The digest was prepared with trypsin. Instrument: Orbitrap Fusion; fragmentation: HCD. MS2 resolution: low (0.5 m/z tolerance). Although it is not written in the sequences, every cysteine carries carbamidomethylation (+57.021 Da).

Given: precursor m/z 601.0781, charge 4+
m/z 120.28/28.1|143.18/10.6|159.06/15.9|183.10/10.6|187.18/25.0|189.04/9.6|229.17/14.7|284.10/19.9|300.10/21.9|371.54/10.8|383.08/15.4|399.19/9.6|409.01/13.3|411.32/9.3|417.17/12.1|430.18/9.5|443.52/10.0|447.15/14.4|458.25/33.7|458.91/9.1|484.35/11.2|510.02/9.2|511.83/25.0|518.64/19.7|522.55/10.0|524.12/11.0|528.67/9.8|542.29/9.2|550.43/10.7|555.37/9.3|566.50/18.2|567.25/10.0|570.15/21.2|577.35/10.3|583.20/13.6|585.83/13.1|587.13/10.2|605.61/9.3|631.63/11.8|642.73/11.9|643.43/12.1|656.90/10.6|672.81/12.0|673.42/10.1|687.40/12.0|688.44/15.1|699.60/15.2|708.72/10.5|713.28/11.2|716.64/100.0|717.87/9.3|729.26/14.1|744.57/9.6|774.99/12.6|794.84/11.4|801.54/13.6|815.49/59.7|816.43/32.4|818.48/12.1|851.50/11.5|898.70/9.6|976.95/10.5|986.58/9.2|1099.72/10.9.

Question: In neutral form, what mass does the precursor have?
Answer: From (m/z − 1.00728) × 4 we get 2400.283 Da.

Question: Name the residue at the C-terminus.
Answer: It is lysine (K).

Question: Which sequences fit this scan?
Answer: ADLVSTLNGVFNANAVVVVAHYK [confident]

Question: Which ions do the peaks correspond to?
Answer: {"y13^2 or y6": 716.64, "y7": 815.49, "y8^2 or a5": 458.25, "y7 iso1": 816.43, "Imm-F": 120.28, "b2": 187.18, "b3": 300.10, "a2": 159.06, "y3": 447.15, "y11^2": 585.83, "y16^2": 851.50, "y15^2": 794.84, "y10": 1099.72, "y10^2 or b11-H2O^2": 550.43, "b15^2": 744.57, "b4": 399.19}

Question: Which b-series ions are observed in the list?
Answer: b2, b3, b4 and b15.

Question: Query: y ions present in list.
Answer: y3, y7, y10, y11, y15 and y16.

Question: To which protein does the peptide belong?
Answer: Large ribosomal subunit protein uL10 (rplJ, A9W8N6), residues 7 to 29.

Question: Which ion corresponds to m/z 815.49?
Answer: Peak m/z 815.49 -> y7: the last 7 residues (VVVAHYK), charge 1+.